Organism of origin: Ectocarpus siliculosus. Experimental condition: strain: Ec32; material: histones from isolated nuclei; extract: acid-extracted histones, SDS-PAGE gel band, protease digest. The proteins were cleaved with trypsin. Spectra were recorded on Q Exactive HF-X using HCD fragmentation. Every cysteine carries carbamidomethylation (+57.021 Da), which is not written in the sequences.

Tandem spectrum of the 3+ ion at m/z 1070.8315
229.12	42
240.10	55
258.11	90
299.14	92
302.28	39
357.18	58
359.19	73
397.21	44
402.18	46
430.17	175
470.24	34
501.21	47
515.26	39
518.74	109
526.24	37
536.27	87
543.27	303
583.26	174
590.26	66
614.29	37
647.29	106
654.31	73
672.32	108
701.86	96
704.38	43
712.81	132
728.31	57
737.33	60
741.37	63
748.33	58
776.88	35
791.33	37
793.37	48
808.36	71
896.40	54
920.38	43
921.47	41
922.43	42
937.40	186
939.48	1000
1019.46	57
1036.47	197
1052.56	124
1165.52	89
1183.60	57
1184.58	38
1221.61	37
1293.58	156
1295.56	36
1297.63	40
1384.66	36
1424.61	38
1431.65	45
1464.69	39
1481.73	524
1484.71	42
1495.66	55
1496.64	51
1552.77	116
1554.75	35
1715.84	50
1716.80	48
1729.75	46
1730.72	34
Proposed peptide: NPTNYFAEVEQMAYAPSNMIPGIEPSPDK [0.95]
Modifications: none | Molecular formula: C142H212N34O47S2 | Share of listed intensity explained: 71% | Organism: Ectocarpus siliculosus | Measured neutral mass: 3209.473 Da | Order not fixed by the main ion series: N1-Y5, S17-N18, P21-I23, P25-S26, P27-K29
Identified fragments: 229.12 internal EV, 240.10 internal EQ-H2O, 258.11 internal EQ, 299.14 internal PSN, 357.18 internal VEQ, 359.19 y3+, 430.17 internal PSNM, 470.24 y9++, 543.27 y5+, 590.26 b5+, 654.31 y6-H2O+, 672.32 y6+, 737.33 b6+, 741.37 y14++, 776.88 y15++, 791.33 b7-NH3+, 808.36 b7+, 920.38 b8-NH3+, 921.47 y9-H2O+, 937.40 b8+, 939.48 y9+, 1036.47 b9+, 1052.56 y10+, 1165.52 b10+, 1183.60 y11+, 1293.58 b11+, 1384.66 y13+, 1424.61 b12+, 1464.69 y14-NH3+, 1481.73 y14+, 1495.66 b13+, 1552.77 y15+, 1715.84 y16+, 1729.75 b15+